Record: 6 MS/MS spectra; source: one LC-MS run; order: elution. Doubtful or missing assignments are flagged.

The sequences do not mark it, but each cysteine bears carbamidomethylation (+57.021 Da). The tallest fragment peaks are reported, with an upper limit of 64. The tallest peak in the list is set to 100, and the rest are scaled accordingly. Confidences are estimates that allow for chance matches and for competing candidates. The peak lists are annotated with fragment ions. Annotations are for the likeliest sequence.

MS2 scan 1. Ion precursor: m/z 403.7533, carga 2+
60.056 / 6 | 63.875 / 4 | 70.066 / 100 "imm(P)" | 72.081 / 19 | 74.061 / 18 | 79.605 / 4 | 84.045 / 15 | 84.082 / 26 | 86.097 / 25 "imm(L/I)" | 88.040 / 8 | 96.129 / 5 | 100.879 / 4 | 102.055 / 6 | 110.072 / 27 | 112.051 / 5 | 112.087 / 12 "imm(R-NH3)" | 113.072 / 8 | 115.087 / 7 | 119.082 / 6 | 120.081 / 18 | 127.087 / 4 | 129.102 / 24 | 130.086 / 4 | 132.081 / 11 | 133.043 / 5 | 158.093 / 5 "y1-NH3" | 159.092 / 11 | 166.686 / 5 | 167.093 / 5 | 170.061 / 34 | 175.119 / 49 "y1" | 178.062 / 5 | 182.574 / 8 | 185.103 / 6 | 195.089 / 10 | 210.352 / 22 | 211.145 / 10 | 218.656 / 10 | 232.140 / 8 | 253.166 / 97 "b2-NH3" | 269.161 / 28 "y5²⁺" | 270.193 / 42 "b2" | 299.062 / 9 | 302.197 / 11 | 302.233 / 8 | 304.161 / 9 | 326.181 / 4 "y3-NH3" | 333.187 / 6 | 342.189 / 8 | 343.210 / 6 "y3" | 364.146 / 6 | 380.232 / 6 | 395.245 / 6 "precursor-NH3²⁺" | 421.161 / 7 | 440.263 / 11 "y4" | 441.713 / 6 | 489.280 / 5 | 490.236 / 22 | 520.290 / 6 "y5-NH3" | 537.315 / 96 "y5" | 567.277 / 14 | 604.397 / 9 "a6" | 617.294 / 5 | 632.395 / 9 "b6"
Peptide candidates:
1. LRPPPAR (90%)
Chemical formula: C36H63N13O8
Calculated monoisotopic mass: 805.4923 Da
Precursor mass error: -0.3 ppm
Intensity explained: 51%
Cleavages seen: 4 of 6
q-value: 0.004

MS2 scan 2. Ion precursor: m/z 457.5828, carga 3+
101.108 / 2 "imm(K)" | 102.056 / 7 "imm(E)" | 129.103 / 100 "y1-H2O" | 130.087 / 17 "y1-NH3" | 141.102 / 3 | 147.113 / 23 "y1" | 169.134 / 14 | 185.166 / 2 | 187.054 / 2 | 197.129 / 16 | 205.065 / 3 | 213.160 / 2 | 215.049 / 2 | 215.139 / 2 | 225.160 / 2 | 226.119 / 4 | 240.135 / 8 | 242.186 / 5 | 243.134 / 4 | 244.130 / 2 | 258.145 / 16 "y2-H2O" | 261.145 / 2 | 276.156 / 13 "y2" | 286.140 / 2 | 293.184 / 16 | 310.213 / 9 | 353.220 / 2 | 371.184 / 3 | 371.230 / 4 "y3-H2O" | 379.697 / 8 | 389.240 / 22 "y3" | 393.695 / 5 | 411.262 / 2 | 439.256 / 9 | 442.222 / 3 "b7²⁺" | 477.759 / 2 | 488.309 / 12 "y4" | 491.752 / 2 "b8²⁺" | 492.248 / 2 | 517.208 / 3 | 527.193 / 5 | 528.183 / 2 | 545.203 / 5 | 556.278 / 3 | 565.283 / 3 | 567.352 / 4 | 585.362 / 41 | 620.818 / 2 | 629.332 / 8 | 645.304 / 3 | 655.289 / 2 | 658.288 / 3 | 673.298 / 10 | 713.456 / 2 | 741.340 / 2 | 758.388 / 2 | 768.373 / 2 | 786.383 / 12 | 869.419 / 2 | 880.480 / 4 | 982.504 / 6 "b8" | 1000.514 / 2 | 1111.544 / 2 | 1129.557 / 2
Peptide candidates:
1. [+26.0157]-HYLDINTVLEK (40%)
2. none of these (60%)

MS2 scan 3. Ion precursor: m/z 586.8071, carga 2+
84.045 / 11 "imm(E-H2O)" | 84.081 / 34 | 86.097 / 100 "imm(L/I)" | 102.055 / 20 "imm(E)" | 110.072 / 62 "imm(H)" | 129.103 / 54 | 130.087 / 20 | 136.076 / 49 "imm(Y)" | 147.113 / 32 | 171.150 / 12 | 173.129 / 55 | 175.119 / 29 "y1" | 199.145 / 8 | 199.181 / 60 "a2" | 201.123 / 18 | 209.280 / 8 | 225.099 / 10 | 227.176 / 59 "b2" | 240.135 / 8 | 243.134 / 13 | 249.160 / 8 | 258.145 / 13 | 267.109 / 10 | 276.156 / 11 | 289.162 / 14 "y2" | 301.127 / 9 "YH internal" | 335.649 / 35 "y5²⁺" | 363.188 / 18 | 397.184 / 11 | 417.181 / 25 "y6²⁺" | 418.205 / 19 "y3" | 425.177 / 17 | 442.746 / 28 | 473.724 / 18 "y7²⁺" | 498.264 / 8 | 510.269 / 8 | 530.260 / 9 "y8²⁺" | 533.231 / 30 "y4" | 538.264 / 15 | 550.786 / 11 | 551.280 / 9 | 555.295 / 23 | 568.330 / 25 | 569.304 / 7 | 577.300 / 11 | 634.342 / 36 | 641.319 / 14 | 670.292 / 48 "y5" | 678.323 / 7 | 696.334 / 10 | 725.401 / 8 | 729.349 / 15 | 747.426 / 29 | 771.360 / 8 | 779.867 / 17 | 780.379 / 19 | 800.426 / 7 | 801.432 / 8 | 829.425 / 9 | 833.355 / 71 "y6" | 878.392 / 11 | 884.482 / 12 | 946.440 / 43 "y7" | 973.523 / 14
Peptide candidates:
1. LLIYHDENR (75%)
2. none of these (25%)

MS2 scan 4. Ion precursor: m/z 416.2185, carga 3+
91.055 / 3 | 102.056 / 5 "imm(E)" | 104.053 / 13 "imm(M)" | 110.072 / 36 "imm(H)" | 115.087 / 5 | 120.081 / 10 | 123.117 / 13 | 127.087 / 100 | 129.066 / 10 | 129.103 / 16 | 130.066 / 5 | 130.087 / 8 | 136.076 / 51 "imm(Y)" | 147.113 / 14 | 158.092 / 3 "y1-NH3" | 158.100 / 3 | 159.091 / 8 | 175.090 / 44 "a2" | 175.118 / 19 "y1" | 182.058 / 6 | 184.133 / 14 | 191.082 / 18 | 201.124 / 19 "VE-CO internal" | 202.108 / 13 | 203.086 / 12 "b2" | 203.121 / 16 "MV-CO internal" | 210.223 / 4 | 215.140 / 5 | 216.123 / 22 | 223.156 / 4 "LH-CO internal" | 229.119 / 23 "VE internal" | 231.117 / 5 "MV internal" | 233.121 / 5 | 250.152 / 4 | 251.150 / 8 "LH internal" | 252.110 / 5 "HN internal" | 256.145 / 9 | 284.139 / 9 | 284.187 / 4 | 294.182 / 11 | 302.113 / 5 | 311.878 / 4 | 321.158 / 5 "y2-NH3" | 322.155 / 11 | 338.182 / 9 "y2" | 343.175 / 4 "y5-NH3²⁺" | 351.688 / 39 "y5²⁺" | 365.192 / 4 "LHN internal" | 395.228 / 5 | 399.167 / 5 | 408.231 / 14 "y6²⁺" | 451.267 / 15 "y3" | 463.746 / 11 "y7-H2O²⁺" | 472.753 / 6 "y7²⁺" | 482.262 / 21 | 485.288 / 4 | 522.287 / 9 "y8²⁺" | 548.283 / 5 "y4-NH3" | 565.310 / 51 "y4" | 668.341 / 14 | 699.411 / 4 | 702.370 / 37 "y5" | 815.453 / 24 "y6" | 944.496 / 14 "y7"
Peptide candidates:
1. AMVELHNLYR isolated at M+1 (99%)
Chemical formula: C55H88N16O15S
Calculated monoisotopic mass: 1244.6336 Da
Intensity explained: 57%
Cleavages seen: 8 of 9
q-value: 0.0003
Protein match: Peptidase inhibitor 16 (PI16, A0A8M1H0I0)
Location: 29-38

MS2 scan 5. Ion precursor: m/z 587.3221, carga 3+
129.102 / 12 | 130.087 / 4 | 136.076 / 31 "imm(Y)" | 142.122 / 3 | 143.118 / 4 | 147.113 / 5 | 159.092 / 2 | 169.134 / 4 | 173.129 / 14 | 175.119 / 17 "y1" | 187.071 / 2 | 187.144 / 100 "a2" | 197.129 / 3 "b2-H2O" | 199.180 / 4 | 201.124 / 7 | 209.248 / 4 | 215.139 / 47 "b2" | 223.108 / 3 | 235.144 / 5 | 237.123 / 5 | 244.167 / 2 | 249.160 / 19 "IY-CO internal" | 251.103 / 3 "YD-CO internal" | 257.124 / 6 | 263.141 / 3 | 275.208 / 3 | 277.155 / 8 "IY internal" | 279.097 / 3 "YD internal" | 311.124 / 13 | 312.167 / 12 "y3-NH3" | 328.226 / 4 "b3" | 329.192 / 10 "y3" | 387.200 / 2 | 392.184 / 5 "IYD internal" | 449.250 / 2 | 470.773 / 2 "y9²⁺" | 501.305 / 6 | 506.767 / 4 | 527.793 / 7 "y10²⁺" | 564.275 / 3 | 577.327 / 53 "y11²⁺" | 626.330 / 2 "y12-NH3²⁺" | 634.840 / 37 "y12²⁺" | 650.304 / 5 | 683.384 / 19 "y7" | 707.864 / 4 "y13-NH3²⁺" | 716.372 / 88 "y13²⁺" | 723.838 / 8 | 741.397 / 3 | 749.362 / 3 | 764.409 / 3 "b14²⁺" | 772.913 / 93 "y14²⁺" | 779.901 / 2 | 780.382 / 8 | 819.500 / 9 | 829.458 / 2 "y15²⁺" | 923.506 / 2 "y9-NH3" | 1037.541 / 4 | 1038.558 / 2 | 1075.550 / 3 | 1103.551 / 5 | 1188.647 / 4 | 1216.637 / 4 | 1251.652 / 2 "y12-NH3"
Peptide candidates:
1. TLIYDVNTRPSGIPGR isolated at M+1 (99%)
Chemical formula: C77H127N23O24
Calculated monoisotopic mass: 1757.9424 Da
Intensity explained: 76%
Cleavages seen: 11 of 15
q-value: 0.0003
Protein match: Ig-like domain-containing protein (A0A452RJM1)
Location: 68-83

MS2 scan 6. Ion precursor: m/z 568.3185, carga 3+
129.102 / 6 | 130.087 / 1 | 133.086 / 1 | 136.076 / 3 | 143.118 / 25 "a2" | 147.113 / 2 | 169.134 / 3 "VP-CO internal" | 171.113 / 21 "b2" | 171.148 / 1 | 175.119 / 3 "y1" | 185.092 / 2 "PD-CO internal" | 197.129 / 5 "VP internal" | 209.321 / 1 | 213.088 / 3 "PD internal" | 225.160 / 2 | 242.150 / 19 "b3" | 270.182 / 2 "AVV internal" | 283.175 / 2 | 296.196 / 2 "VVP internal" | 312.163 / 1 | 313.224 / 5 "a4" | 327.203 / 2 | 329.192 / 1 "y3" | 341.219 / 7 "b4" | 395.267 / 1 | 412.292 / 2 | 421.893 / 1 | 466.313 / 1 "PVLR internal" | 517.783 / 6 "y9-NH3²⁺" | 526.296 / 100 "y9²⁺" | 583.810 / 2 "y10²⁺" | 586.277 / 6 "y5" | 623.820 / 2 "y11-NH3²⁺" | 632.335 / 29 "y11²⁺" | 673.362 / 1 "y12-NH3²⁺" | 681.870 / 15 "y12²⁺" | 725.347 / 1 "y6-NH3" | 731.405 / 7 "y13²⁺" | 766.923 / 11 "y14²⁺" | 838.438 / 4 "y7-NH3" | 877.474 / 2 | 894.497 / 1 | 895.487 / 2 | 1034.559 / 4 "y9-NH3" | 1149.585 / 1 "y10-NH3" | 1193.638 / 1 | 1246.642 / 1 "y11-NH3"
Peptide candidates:
1. GIAVVPDPVLRPCPGR (99%)
Chemical formula: C75H127N23O20S
Calculated monoisotopic mass: 1701.9348 Da
Precursor mass error: -0.7 ppm
Intensity explained: 90%
Cleavages seen: 9 of 15
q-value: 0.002
Specificity: one end was not made by the enzyme

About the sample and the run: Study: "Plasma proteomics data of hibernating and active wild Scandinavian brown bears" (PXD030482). The sample was obtained from Ursus arctos arctos. Sample details: material: blood plasma (EDTA); extract: 50K MWCO filter permeate. Proteins were digested with trypsin. Recorded with HCD fragmentation (instrument: Q Exactive HF).